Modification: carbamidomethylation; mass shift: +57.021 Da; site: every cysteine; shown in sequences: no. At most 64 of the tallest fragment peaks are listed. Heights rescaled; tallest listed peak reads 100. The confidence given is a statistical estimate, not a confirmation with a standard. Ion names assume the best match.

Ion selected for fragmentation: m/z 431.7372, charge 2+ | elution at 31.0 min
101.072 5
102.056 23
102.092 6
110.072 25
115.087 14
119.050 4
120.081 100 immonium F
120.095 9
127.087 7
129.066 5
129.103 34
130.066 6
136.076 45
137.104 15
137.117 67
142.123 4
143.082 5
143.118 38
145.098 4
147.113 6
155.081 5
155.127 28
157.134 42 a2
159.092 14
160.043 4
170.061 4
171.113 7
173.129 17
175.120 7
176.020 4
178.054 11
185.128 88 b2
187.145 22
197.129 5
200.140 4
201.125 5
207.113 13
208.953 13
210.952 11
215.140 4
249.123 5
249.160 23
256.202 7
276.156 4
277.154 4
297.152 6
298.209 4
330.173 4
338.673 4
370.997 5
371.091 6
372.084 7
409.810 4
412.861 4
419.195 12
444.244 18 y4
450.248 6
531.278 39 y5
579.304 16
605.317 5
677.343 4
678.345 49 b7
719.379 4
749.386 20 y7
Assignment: LAFSSTAR[Label:13C(6)15N(4)]
Est. probability: 0.99
Modified residues: a heavy SILAC label on R8 | Share of listed intensity explained: 36% | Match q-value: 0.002 | Precursor neutral mass: 861.460 Da | Residues the ladder does not order: S5-A7

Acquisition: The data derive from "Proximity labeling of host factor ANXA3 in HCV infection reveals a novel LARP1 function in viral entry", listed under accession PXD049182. Recorded for this sample: organism: Homo sapiens; hepatitis C virus; strain: Huh7.5; material: cell lysate streptavidin pull-down; extract: biotinylated proteins, streptavidin enrichment, in-gel trypsin digest. Digestion of the proteins employed trypsin. MS/MS on Q Exactive, fragmentation by HCD.